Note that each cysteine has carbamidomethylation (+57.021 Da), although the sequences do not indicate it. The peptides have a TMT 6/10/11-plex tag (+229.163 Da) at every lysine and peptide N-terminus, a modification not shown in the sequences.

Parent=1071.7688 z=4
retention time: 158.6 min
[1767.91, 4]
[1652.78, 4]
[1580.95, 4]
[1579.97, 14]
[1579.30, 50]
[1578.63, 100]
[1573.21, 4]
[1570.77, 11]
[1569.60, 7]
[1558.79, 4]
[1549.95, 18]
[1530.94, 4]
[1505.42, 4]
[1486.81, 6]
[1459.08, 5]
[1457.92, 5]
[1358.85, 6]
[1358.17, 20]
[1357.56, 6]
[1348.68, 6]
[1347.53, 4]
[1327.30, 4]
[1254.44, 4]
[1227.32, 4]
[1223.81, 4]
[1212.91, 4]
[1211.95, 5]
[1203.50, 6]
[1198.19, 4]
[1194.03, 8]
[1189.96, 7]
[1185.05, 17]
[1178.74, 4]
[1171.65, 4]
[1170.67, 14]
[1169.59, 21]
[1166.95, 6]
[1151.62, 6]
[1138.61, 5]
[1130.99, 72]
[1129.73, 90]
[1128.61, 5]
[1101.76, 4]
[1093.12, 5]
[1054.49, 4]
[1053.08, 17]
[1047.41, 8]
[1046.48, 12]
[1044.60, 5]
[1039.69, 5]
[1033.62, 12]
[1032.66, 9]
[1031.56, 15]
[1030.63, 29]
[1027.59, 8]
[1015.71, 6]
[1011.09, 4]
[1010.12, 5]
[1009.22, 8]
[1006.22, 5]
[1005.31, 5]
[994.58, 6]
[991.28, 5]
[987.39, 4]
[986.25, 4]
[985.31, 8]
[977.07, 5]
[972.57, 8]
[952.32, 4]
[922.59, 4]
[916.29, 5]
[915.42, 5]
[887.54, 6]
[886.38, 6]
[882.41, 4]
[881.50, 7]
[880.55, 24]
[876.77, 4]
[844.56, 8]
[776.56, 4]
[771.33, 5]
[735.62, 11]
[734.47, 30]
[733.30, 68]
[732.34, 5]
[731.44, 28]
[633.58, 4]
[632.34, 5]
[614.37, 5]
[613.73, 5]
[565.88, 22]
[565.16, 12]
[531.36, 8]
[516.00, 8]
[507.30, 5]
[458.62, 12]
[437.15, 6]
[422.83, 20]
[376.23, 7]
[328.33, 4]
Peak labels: 507.30 y4, 733.30 y6 +PE, 880.55 y7 +F, 1169.59 y9 +CE, 1357.56 y23^2, 1578.63 y28^2, 531.36 b3 +TTV, 632.34 b4 +T, 731.44 b5 +V, 844.56 b6 +L, 422.83 b6^2, 458.62 b7^2 +A, 1030.63 b8 +D, 516.00 b8^2, 1129.73 b9 +V, 1570.77 b14, 376.23 y3-NH3, 1151.62 y9-H2O, 985.31 b18-H2O^2, 732.34 b5 13C, 734.47 y6 13C, 881.50 y7 13C, 1031.56 b8 13C, 1170.67 y9 13C
Match: TTVTVLADVPSGSLNSQSFSSYSLDETVCEFPENFAR
Estimated probability: 90%
Also possible: nothing close
Error: +1.0 ppm
Species: Paratrimastix pyriformis
Neutral mass: 4283.046 Da

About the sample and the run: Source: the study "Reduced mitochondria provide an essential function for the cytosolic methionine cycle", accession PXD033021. Sample organism: Paratrimastix pyriformis. Sample conditions: material: cells; tmt channels: differential centrifugation subcellular fractions (LOPIT). Peptides were generated by digestion with trypsin. Data were collected with CID fragmentation on Orbitrap Fusion. Fragment masses are of low resolution, good to about 0.5 m/z.